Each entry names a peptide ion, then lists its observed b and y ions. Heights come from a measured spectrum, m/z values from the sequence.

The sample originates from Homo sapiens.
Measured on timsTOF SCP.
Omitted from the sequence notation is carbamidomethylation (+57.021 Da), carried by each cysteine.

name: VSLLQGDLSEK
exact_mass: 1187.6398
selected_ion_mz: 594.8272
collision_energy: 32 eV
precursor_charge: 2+
ions:
  - {mz: 300.192, intensity: 37, label: "b3+"}
  - {mz: 363.187, intensity: 34, label: "y3+"}
  - {mz: 413.276, intensity: 33, label: "b4+"}
  - {mz: 476.271, intensity: 37, label: "y4+"}
  - {mz: 541.334, intensity: 26, label: "b5+"}
  - {mz: 591.298, intensity: 27, label: "y5+"}
  - {mz: 648.320, intensity: 100, label: "y6+"}
  - {mz: 713.383, intensity: 28, label: "b7+"}
  - {mz: 776.378, intensity: 45, label: "y7+"}
  - {mz: 889.463, intensity: 68, label: "y8+"}
  - {mz: 1002.547, intensity: 23, label: "y9+"}
  - {mz: 1089.579, intensity: 16, label: "y10+"}

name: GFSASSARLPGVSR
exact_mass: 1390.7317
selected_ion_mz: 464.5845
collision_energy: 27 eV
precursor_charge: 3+
ions:
  - {mz: 418.241, intensity: 31, label: "y4+"}
  - {mz: 428.262, intensity: 67, label: "y8++"}
  - {mz: 471.778, intensity: 24, label: "y9++"}
  - {mz: 515.294, intensity: 71, label: "y5+"}
  - {mz: 550.812, intensity: 75, label: "y11++"}
  - {mz: 594.328, intensity: 100, label: "y12++"}
  - {mz: 628.378, intensity: 41, label: "y6+"}
  - {mz: 764.369, intensity: 29, label: "b8+"}

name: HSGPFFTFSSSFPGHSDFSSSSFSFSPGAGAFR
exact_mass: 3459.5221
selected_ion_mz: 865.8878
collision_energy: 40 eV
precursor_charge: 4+
ions:
  - {mz: 338.182, intensity: 100, label: "y7++"}
  - {mz: 450.246, intensity: 73, label: "y4+"}
  - {mz: 521.283, intensity: 54, label: "y5+"}
  - {mz: 578.305, intensity: 63, label: "y6+"}
  - {mz: 673.309, intensity: 39, label: "b6+"}
  - {mz: 675.357, intensity: 47, label: "y7+"}
  - {mz: 762.389, intensity: 50, label: "y8+"}
  - {mz: 909.458, intensity: 45, label: "y9+"}
  - {mz: 985.429, intensity: 58, label: "b18++"}
  - {mz: 996.490, intensity: 50, label: "y10+"}

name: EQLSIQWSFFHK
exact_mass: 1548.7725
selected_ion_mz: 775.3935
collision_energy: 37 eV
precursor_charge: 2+
ions:
  - {mz: 699.367, intensity: 100, label: "b6+"}
  - {mz: 979.478, intensity: 36, label: "y7+"}
  - {mz: 1092.562, intensity: 37, label: "y8+"}
  - {mz: 1179.595, intensity: 78, label: "y9+"}
  - {mz: 1292.679, intensity: 51, label: "y10+"}
  - {mz: 1420.737, intensity: 35, label: "y11+"}

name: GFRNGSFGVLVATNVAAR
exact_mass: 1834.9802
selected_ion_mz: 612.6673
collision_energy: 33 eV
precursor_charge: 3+
ions:
  - {mz: 246.156, intensity: 27, label: "y2+"}
  - {mz: 310.151, intensity: 33, label: "b6++"}
  - {mz: 317.193, intensity: 24, label: "y3+"}
  - {mz: 361.198, intensity: 41, label: "b3+"}
  - {mz: 401.233, intensity: 67, label: "y8++"}
  - {mz: 416.262, intensity: 20, label: "y4+"}
  - {mz: 457.775, intensity: 77, label: "y9++"}
  - {mz: 461.730, intensity: 66, label: "b9++"}
  - {mz: 475.241, intensity: 47, label: "b4+"}
  - {mz: 518.272, intensity: 44, label: "b10++"}
  - {mz: 530.305, intensity: 51, label: "y5+"}
  - {mz: 532.263, intensity: 28, label: "b5+"}
  - {mz: 567.806, intensity: 47, label: "b11++"}
  - {mz: 603.325, intensity: 31, label: "b12++"}
  - {mz: 619.295, intensity: 35, label: "b6+"}
  - {mz: 631.352, intensity: 41, label: "y6+"}
  - {mz: 702.389, intensity: 100, label: "y7+"}
  - {mz: 766.363, intensity: 51, label: "b7+"}
  - {mz: 801.458, intensity: 58, label: "y8+"}
  - {mz: 823.385, intensity: 74, label: "b8+"}
  - {mz: 914.542, intensity: 20, label: "y9+"}
  - {mz: 922.453, intensity: 33, label: "b9+"}
  - {mz: 1013.610, intensity: 7, label: "y10+"}
  - {mz: 1035.537, intensity: 26, label: "b10+"}
  - {mz: 1070.632, intensity: 14, label: "y11+"}
  - {mz: 1134.605, intensity: 26, label: "b11+"}

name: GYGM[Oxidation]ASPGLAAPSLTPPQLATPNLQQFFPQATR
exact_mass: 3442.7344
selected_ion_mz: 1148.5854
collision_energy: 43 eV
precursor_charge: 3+
ions:
  - {mz: 561.788, intensity: 100, label: "y9++"}
  - {mz: 572.315, intensity: 46, label: "y5+"}
  - {mz: 583.218, intensity: 37, label: "b6+"}
  - {mz: 719.383, intensity: 88, label: "y6+"}
  - {mz: 723.878, intensity: 54, label: "y12++"}
  - {mz: 774.402, intensity: 88, label: "y13++"}
  - {mz: 850.376, intensity: 41, label: "b9+"}
  - {mz: 866.452, intensity: 82, label: "y7+"}
  - {mz: 866.462, intensity: 54, label: "y15++"}
  - {mz: 921.413, intensity: 9, label: "b10+"}
  - {mz: 992.451, intensity: 20, label: "b11+"}
  - {mz: 1027.545, intensity: 82, label: "y18++"}
  - {mz: 1178.126, intensity: 8, label: "y21++"}
  - {mz: 1226.653, intensity: 44, label: "y22++"}

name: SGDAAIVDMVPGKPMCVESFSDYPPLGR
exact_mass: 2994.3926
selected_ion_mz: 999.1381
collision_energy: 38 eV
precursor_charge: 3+
ions:
  - {mz: 331.125, intensity: 36, label: "b4+"}
  - {mz: 402.162, intensity: 44, label: "b5+"}
  - {mz: 515.246, intensity: 63, label: "b6+"}
  - {mz: 539.330, intensity: 73, label: "y5+"}
  - {mz: 569.780, intensity: 43, label: "y10++"}
  - {mz: 614.314, intensity: 71, label: "b7+"}
  - {mz: 634.301, intensity: 68, label: "y11++"}
  - {mz: 702.393, intensity: 13, label: "y6+"}
  - {mz: 729.341, intensity: 35, label: "b8+"}
  - {mz: 815.375, intensity: 51, label: "b16++"}
  - {mz: 817.420, intensity: 26, label: "y7+"}
  - {mz: 860.382, intensity: 71, label: "b9+"}
  - {mz: 864.910, intensity: 60, label: "b17++"}
  - {mz: 877.897, intensity: 38, label: "y15++"}
  - {mz: 904.452, intensity: 43, label: "y8+"}
  - {mz: 929.431, intensity: 35, label: "b18++"}
  - {mz: 959.450, intensity: 54, label: "b10+"}
  - {mz: 970.456, intensity: 55, label: "y17++"}
  - {mz: 972.947, intensity: 56, label: "b19++"}
  - {mz: 1018.982, intensity: 100, label: "y18++"}
  - {mz: 1051.521, intensity: 42, label: "y9+"}
  - {mz: 1068.516, intensity: 46, label: "y19++"}
  - {mz: 1134.036, intensity: 43, label: "y20++"}
  - {mz: 1138.553, intensity: 35, label: "y10+"}
  - {mz: 1147.510, intensity: 19, label: "b22++"}
  - {mz: 1191.550, intensity: 49, label: "y21++"}
  - {mz: 1241.084, intensity: 25, label: "y22++"}
  - {mz: 1241.620, intensity: 11, label: "b13+"}
  - {mz: 1267.595, intensity: 20, label: "y11+"}

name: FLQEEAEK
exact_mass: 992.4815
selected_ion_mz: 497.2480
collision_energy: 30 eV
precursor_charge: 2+
ions:
  - {mz: 261.160, intensity: 36, label: "b2+"}
  - {mz: 276.155, intensity: 30, label: "y2+"}
  - {mz: 347.193, intensity: 31, label: "y3+"}
  - {mz: 476.235, intensity: 61, label: "y4+"}
  - {mz: 605.278, intensity: 87, label: "y5+"}
  - {mz: 647.304, intensity: 16, label: "b5+"}
  - {mz: 718.341, intensity: 29, label: "b6+"}
  - {mz: 733.336, intensity: 100, label: "y6+"}
  - {mz: 846.420, intensity: 37, label: "y7+"}

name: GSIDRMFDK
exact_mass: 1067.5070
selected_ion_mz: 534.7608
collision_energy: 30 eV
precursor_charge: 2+
ions:
  - {mz: 529.273, intensity: 36, label: "b5+"}
  - {mz: 540.249, intensity: 75, label: "y4+"}
  - {mz: 660.313, intensity: 88, label: "b6+"}
  - {mz: 696.350, intensity: 100, label: "y5+"}
  - {mz: 807.382, intensity: 96, label: "b7+"}
  - {mz: 811.377, intensity: 29, label: "y6+"}
  - {mz: 922.409, intensity: 50, label: "b8+"}
  - {mz: 924.461, intensity: 71, label: "y7+"}

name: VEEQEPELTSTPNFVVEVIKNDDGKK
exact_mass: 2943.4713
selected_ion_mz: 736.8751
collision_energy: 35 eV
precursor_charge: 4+
ions:
  - {mz: 358.161, intensity: 51, label: "b3+"}
  - {mz: 447.256, intensity: 45, label: "y4+"}
  - {mz: 486.219, intensity: 13, label: "b4+"}
  - {mz: 573.312, intensity: 66, label: "y10++"}
  - {mz: 615.262, intensity: 100, label: "b5+"}
  - {mz: 622.846, intensity: 51, label: "y11++"}
  - {mz: 712.315, intensity: 43, label: "b6+"}
  - {mz: 745.914, intensity: 51, label: "y13++"}
  - {mz: 802.936, intensity: 40, label: "y14++"}
  - {mz: 804.421, intensity: 24, label: "y7+"}
  - {mz: 841.357, intensity: 70, label: "b7+"}
  - {mz: 851.462, intensity: 76, label: "y15++"}
  - {mz: 901.986, intensity: 67, label: "y16++"}
  - {mz: 945.502, intensity: 46, label: "y17++"}
  - {mz: 954.441, intensity: 38, label: "b8+"}
  - {mz: 996.026, intensity: 49, label: "y18++"}
  - {mz: 1016.573, intensity: 24, label: "y9+"}
  - {mz: 1117.089, intensity: 45, label: "y20++"}
  - {mz: 1142.521, intensity: 42, label: "b10+"}
  - {mz: 1145.616, intensity: 26, label: "y10+"}
  - {mz: 1244.684, intensity: 55, label: "y11+"}

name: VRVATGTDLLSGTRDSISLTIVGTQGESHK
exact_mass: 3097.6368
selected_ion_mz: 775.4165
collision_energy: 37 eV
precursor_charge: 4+
ions:
  - {mz: 393.691, intensity: 83, label: "y7++"}
  - {mz: 422.201, intensity: 57, label: "y8++"}
  - {mz: 457.259, intensity: 76, label: "b9++"}
  - {mz: 471.736, intensity: 74, label: "y9++"}
  - {mz: 500.246, intensity: 31, label: "y4+"}
  - {mz: 557.268, intensity: 34, label: "y5+"}
  - {mz: 557.317, intensity: 85, label: "b11++"}
  - {mz: 578.801, intensity: 76, label: "y11++"}
  - {mz: 678.859, intensity: 71, label: "y13++"}
  - {mz: 685.326, intensity: 47, label: "y6+"}
  - {mz: 771.915, intensity: 100, label: "b15++"}
  - {mz: 786.374, intensity: 78, label: "y7+"}
  - {mz: 800.426, intensity: 59, label: "b8+"}
  - {mz: 815.431, intensity: 82, label: "b16++"}
  - {mz: 843.396, intensity: 43, label: "y8+"}
  - {mz: 871.973, intensity: 43, label: "b17++"}
  - {mz: 914.482, intensity: 15, label: "y17++"}
  - {mz: 915.489, intensity: 41, label: "b18++"}
  - {mz: 942.464, intensity: 57, label: "y9+"}
  - {mz: 965.005, intensity: 6, label: "y18++"}
  - {mz: 972.031, intensity: 32, label: "b19++"}
  - {mz: 1022.555, intensity: 49, label: "b20++"}
  - {mz: 1079.097, intensity: 67, label: "b21++"}
  - {mz: 1093.574, intensity: 67, label: "y21++"}